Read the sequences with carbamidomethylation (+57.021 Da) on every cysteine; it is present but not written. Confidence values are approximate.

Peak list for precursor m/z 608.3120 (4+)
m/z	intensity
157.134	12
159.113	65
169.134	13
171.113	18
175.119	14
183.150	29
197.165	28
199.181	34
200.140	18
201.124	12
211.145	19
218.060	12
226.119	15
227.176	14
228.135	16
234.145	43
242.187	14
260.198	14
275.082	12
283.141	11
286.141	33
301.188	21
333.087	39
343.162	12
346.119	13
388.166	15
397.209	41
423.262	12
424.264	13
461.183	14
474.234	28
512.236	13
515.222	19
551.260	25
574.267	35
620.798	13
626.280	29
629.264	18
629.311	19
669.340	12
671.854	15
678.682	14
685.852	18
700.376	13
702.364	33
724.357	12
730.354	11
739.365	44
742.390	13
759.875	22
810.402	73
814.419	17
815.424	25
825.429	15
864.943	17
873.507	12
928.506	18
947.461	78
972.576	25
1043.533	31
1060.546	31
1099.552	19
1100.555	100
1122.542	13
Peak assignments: 234.145 [y2], 397.209 [y3], 512.236 [y4], 626.280 [y5], 739.365 [y6], 810.402 [y7], 947.461 [y8], 474.234 [y8²⁺], 1060.546 [y9], 724.357 [y12²⁺], 759.875 [y13²⁺], 864.943 [y15²⁺], 730.354 [y19³⁺], 242.187 [b2], 574.267 [b5], 702.364 [b6], 629.311 [b11²⁺], 685.852 [b12²⁺], 742.390 [b13²⁺], 678.682 [b18³⁺], 620.798 [b11-NH3²⁺], 183.150 [int PL-CO], 199.181 [int IL-CO], 200.140 [int NI-CO], 211.145 [int PL], 218.060 [int CG], 227.176 [int IL], 228.135 [int NI], 275.082 [int CN], 333.087 [int CGD], 343.162 [int LND], 346.119 [int ACN], 388.166 [int CNI], 461.183 [int CGDK], 669.340 [int PLACNI]
Potential peptides: {"KICGDKPLACNILHALNDYSK": "50%", "KICGDKPLACNILHAINDYSK": "50%"}
Neutral mass: 2429.219 Da

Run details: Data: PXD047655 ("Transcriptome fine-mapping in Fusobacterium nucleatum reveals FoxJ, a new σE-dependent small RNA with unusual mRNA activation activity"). This one is from Fusobacterium nucleatum subsp. nucleatum ATCC 23726. Experimental condition: strain: ATCC 23726; material: cells; genome: NZ_CP028109.1. Protease: trypsin. Fragmentation by HCD; spectra measured on Orbitrap Fusion.